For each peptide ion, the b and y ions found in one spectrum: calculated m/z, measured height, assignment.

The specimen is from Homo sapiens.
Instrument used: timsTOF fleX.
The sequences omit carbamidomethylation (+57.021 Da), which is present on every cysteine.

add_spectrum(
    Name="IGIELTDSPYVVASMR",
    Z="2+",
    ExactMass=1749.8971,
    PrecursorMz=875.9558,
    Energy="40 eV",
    mz_array=[1225.588, 1188.615, 1124.541, 1089.546, 1009.514, 922.482, 829.430, 742.398, 662.365],
    intensity_array=[96.2, 81.2, 67.9, 73.6, 100.0, 73.6, 20.8, 45.3, 18.9],
    ion=["y_11", "b_11", "y_10", "b_10", "y_9", "y_8", "b_8", "b_7", "y_6"]
)

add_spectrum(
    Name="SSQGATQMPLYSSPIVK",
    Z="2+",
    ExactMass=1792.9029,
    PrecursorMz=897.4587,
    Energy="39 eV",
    mz_array=[1262.681, 1164.535, 1134.623, 1003.582, 1001.472, 906.529, 793.445, 791.335, 660.295],
    intensity_array=[16.1, 3.0, 24.6, 100.0, 11.5, 14.0, 21.0, 10.3, 20.7],
    ion=["y_11", "b_11", "y_10", "y_9", "b_10", "y_8", "y_7", "b_8", "b_7"]
)

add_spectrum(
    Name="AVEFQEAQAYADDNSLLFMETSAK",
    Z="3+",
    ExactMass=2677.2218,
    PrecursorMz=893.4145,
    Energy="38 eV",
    mz_array=[1208.558, 1137.521, 1126.581, 1039.549, 987.959, 974.458, 952.441, 926.465, 903.421, 888.411, 813.381],
    intensity_array=[76.0, 62.6, 60.0, 82.7, 100.0, 36.0, 64.0, 85.4, 17.3, 73.3, 13.3],
    ion=["b_11", "b_10", "y_10", "y_9", "y_18^2", "b_9", "y_17^2", "y_8", "b_8", "y_16^2", "y_7"]
)

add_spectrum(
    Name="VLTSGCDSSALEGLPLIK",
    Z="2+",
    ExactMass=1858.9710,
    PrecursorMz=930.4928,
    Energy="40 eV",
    mz_array=[1127.667, 1091.504, 1040.635, 978.420, 953.603, 882.566],
    intensity_array=[100.0, 43.4, 47.0, 62.6, 50.6, 45.8],
    ion=["y_11", "b_11", "y_10", "b_10", "y_9", "y_8"]
)

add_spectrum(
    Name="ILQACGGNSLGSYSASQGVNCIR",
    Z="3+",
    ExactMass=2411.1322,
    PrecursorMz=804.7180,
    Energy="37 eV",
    mz_array=[1093.489, 1091.526, 1071.525, 1029.460, 1014.504, 1004.494, 933.457, 901.420, 627.798],
    intensity_array=[74.7, 69.0, 22.5, 98.6, 73.2, 80.3, 88.7, 78.9, 100.0],
    ion=["y_21^2", "y_10", "b_11", "y_20^2", "b_10", "y_9", "y_8", "b_9", "y_11^2"]
)

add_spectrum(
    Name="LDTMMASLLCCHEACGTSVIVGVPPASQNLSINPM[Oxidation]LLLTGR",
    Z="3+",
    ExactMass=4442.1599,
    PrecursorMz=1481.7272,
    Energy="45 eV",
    mz_array=[1253.567, 1204.033, 1153.649, 1047.572, 1030.571, 969.527],
    intensity_array=[35.5, 27.6, 30.3, 41.5, 27.6, 100.0],
    ion=["b_23^2", "b_22^2", "y_22^2", "y_20^2", "y_9", "y_18^2"]
)

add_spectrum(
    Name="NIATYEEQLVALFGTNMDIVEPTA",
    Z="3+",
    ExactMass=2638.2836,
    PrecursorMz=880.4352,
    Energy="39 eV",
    mz_array=[1147.530, 1090.509, 1062.510, 989.461, 949.426, 875.418],
    intensity_array=[50.9, 18.9, 56.6, 26.4, 66.0, 100.0],
    ion=["y_11", "y_10", "b_9", "y_9", "b_8", "y_8"]
)

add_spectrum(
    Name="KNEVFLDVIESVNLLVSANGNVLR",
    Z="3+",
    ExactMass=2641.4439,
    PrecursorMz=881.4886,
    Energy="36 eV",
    mz_array=[1058.588, 1042.600, 945.504, 929.516, 907.009, 857.475, 830.448, 744.391],
    intensity_array=[96.1, 50.0, 84.6, 48.1, 100.0, 90.4, 38.5, 76.9],
    ion=["b_9", "y_10", "b_8", "y_9", "b_16^2", "b_15^2", "y_8", "b_13^2"]
)

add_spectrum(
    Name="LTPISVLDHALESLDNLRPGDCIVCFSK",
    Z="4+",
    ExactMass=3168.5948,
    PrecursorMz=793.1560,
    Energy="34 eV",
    mz_array=[1062.017, 1047.583, 1005.475, 940.953, 913.427, 897.437, 840.895],
    intensity_array=[100.0, 89.6, 93.8, 100.0, 27.1, 68.8, 62.5],
    ion=["y_18^2", "b_10", "y_17^2", "y_16^2", "y_7", "y_15^2", "y_14^2"]
)